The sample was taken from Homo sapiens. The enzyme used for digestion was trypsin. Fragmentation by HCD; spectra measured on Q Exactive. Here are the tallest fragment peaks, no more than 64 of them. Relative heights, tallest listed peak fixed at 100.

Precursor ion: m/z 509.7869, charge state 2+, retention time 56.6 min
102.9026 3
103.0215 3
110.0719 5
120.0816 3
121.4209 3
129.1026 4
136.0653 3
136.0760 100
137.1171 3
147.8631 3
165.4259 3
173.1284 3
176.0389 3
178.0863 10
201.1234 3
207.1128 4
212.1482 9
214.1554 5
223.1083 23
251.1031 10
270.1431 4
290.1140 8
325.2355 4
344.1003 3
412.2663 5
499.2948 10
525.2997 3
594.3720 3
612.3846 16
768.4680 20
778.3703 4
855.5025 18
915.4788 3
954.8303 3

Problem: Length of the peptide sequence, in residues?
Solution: Length: 10 residues.

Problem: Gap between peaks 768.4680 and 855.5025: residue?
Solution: Difference 87.0345, in line with serine (S) (residue mass 87.0320).

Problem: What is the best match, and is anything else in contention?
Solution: YSGVLSSIGK[Label:13C(6)15N(2)]
Assignment confidence: very strong, 99%
Close rivals: nothing close

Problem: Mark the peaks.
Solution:
m/z 136.0760: imm. Y
m/z 223.1083: a2
m/z 768.4680: y8
m/z 855.5025: y9
m/z 612.3846: y6
m/z 499.2948: y5
m/z 251.1031: b2
m/z 212.1482: y2
m/z 290.1140: b3-H2O
m/z 412.2663: y4
m/z 325.2355: y3
m/z 201.1234: LS internal
m/z 594.3720: y6-H2O
m/z 173.1284: LS-CO internal
m/z 137.1171: y1-H2O

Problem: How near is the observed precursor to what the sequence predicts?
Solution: Theory gives m/z 509.7866; the error is then +0.6 ppm.

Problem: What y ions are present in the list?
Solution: y2, y3, y4, y5, y6, y8 and y9.

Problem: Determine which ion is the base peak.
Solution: At m/z 136.0760 the ion is imm. Y, which denotes the immonium ion of tyrosine.

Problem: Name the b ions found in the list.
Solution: b2.